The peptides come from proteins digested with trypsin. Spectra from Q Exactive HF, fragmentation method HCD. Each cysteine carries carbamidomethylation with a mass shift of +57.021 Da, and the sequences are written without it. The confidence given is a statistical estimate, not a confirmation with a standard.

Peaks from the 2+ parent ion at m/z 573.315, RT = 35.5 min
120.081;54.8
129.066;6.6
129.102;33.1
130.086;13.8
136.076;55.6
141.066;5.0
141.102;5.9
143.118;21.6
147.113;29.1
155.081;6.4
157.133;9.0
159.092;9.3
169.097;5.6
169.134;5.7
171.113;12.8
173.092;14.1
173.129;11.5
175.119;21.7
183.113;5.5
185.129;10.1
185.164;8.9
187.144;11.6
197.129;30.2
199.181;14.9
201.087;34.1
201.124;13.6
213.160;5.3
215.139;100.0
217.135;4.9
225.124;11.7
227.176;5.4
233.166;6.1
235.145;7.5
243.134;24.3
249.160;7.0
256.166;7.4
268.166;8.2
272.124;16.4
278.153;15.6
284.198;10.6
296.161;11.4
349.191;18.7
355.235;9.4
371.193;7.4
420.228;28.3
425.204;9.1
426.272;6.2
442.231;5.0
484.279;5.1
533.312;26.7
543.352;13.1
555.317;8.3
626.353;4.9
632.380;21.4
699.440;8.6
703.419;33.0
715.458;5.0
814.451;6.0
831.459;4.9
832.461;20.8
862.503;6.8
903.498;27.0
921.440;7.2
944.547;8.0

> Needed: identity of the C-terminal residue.
K = lysine.

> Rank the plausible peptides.
ELAEAVIAAMK, confident, 99%

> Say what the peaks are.
129.102 [y1-H2O]; 130.086 [y1-NH3]; 143.118 [int AV-CO]; 147.113 [y1]; 157.133 [int LA-CO]; 171.113 [int AV]; 173.092 [int AE-CO]; 185.129 [int LA]; 185.164 [int VI-CO]; 201.087 [int AE]; 213.160 [int VI]; 215.139 [a2]; 225.124 [b2-H2O]; 243.134 [b2]; 256.166 [int IAA]; 272.124 [int AEA]; 278.153 [y2]; 284.198 [int AVI]; 296.161 [b3-H2O]; 349.191 [y3]; 355.235 [int AVIA]; 371.193 [int AEAV]; 420.228 [y4]; 425.204 [b4-H2O]; 533.312 [y5]; 632.380 [y6]; 703.419 [y7]; 814.451 [y8-H2O]; 832.461 [y8]; 903.498 [y9]

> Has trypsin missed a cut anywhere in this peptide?
It has none.